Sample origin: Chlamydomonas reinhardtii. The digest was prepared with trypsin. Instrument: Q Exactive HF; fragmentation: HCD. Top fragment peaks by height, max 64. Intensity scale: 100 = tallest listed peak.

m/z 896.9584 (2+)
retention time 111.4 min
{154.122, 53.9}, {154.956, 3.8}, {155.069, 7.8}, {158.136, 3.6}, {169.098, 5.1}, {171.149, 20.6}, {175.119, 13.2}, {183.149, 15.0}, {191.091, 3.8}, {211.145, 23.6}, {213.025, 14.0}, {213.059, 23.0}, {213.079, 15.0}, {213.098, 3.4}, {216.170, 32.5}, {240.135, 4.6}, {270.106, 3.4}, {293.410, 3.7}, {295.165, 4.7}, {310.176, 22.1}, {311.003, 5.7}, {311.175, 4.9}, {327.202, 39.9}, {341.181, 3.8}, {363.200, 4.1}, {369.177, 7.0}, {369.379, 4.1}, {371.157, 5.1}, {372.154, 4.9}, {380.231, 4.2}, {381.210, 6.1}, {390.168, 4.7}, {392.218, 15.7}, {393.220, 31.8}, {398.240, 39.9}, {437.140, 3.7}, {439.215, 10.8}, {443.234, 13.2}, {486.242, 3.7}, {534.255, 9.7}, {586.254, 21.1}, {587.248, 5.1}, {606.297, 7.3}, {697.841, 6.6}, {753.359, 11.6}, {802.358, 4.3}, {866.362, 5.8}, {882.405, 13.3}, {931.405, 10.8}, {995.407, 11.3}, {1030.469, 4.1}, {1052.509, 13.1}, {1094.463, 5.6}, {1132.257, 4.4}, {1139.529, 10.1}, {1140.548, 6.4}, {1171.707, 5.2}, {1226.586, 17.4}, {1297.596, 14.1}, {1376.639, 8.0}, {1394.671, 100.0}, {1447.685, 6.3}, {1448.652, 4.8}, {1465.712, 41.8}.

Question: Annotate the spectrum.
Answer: y1 = 175.119, int. APA = 240.135, b3-NH3 = 311.175, y4 = 443.234, y5 = 606.297, y13^2 = 697.841, y6 = 753.359, y7 = 882.405, y9 = 1052.509, y10 = 1139.529, y11 = 1226.586, y12 = 1297.596, y13-H2O = 1376.639, y13 = 1394.671, y14-H2O = 1447.685, y14-NH3 = 1448.652, y14 = 1465.712

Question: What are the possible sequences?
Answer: AKQAPASSGIEFYGPNR
Probability: 0.99